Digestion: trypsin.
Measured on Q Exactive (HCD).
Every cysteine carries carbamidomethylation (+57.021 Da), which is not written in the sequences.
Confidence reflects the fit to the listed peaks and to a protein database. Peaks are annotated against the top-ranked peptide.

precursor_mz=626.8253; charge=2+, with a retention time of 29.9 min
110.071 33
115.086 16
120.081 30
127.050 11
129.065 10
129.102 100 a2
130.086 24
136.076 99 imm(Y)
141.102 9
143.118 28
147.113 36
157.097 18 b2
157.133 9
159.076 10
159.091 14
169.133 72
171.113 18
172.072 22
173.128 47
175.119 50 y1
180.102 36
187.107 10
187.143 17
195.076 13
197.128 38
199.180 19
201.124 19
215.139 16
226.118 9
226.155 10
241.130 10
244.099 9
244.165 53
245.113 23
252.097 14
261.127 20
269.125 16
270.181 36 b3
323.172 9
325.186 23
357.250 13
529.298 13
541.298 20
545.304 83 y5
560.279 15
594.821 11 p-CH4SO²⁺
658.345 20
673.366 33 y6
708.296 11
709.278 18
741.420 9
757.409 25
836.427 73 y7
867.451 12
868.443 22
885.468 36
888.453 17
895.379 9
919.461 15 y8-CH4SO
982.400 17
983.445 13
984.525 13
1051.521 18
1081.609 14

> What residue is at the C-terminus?
The residue is arginine (R).

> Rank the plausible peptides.
- GVLM(ox)YQPSSVR - good

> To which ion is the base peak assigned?
What appears at m/z 129.102 is a2, namely the first 2 residues (GV), charge 1+, minus CO.